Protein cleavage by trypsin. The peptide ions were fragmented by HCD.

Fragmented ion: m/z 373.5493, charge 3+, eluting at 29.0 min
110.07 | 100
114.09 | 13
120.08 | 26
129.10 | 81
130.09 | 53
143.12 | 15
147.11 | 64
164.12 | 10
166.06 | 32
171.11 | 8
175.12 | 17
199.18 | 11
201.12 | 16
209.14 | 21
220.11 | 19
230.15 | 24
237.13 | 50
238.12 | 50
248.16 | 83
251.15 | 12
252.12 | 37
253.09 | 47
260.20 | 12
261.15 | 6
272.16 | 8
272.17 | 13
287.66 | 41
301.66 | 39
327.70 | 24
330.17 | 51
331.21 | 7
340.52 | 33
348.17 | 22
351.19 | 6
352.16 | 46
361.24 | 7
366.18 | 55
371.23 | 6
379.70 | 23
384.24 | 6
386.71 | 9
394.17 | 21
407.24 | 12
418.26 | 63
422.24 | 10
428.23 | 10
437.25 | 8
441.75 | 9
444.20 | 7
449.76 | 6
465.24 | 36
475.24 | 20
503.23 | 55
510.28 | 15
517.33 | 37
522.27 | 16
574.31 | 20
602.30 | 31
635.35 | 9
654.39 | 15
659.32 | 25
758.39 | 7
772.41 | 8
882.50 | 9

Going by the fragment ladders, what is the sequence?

Precursor m/z 373.5493, charge 3+, neutral mass 1117.626 Da.

Reading the y ions from the C-terminus, with water plus a proton (19.018) as the start:
y1 147.11: +128.09 = K
y2 248.16: +101.05 = T
y3 361.24: +113.08 = L/I
y4 418.26: +57.02 = G
y5 517.33: +99.07 = V
y6 654.39: +137.06 = H
y8 882.50: +228.11 = a mass that would fit D + L/I, or E + V, or M + P
End of the y ladder to MH+: 236.13 = a mass that would fit H + V

We read the b series from the N-terminus, starting from a proton (1.007):
b2 237.13: +236.12 = a mass that would fit H + V
b3 352.16: +115.03 = D
b4 465.24: +113.08 = L/I
b5 602.30: +137.06 = H
b ion 758.39: +156.09 = a mass that would fit R, or G + V
From the end of the b ladder to the whole peptide (MH+, less water): 342.23 = a gap (residues unknown)

The steps fix (236.12 Da)DLHVGLTK, where a mass stands for residues that they leave open. L is written for L/I.

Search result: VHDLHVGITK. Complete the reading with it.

VH accounts for the 236.12 gap (calc. 236.127).
Its calculated mass is 1117.624 Da, and the precursor gives 1117.626.

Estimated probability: 0.99
Marked peaks:
  147.11 y1
  248.16 y2
  361.24 y3
  418.26 y4
  517.33 y5
  654.39 y6
  327.70 y6^2+
  384.24 y7^2+
  882.50 y8
  441.75 y8^2+
  510.28 y9^2+
  340.52 y9^3+
  237.13 b2
  352.16 b3
  465.24 b4
  602.30 b5
  301.66 b5^2+
  351.19 b6^2+
  758.39 b7
  379.70 b7^2+
  129.10 y1-H2O
  130.09 y1-NH3
  230.15 y2-H2O
  201.12 y4-NH3^2+
  209.14 a2
  437.25 a4
  574.31 a5
  143.12 int(GI-CO)
  171.11 int(GI)
  251.15 int(LH)
  253.09 int(HD)
  272.16 int(GIT)
  366.18 int(HDL)
  371.23 int(VGIT)
  407.24 int(LHVG)
  503.23 int(HDLH)
  110.07 H immonium